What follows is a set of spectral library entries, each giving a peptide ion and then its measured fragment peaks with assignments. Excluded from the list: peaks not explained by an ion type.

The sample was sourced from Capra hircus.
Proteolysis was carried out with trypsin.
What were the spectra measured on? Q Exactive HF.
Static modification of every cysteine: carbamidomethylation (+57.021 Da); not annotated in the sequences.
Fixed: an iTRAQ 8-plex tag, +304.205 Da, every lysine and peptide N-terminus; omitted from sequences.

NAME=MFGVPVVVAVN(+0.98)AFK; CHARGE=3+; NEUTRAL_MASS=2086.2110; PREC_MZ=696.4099
MZ         Height     assignment
169.134    19         int(VP-CO)
171.150    4          int(VV-CO)
197.129    27         int(VP)
199.145    5          int(VV)
215.102    2          int(VN(+0.98))
296.197    16         int(VPV)
299.697    2          y2++
436.251    17         b1
451.314    30         y1
555.322    3          a2
583.317    9          b2
598.382    17         y2
640.339    41         b3
669.421    17         y3
711.413    18         a4
739.407    100        b4
766.438    3          y4-H2O
784.447    24         y4
883.518    5          y5
907.533    5          a6
935.529    53         b6
954.540    2          y6
1034.595   26         b7
Probability correct: 0.99